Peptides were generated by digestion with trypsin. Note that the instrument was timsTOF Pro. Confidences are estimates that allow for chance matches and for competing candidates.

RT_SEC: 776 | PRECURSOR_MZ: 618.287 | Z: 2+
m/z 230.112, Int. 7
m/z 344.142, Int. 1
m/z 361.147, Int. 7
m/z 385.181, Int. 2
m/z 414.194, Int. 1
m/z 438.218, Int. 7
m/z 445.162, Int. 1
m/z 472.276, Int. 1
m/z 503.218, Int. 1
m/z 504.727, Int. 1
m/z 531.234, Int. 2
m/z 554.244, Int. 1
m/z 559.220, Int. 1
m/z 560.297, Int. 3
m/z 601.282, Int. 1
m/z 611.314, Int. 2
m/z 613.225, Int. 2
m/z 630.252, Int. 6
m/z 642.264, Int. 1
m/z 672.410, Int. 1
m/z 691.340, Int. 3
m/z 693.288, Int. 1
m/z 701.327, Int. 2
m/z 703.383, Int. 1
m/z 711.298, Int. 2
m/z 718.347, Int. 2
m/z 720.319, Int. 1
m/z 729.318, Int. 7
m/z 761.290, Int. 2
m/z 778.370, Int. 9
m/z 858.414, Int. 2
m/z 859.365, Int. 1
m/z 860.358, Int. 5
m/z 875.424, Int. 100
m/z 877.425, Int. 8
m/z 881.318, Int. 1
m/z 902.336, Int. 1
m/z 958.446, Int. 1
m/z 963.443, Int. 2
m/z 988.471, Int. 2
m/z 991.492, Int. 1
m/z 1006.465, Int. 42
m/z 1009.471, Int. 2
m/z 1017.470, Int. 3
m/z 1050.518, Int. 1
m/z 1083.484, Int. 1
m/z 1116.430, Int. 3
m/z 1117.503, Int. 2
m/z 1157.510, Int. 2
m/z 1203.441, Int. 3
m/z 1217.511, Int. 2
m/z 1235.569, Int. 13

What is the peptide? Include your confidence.
TQMPSMNEAVK 99%

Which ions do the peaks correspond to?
[(560.297, "y5"), (691.340, "y6"), (778.370, "y7"), (875.424, "y8"), (438.218, "y8++"), (1006.465, "y9"), (230.112, "b2"), (361.147, "b3"), (1117.503, "y10-NH3"), (902.336, "b8-NH3"), (1235.569, "prec"), (414.194, "NEAV internal"), (630.252, "PSMNEA internal")]

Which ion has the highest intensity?
The identity of the m/z 875.424 peak is y8: the last 8 residues (PSMNEAVK), charge 1+.

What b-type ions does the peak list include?
b2 and b3.

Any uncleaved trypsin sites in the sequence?
Zero.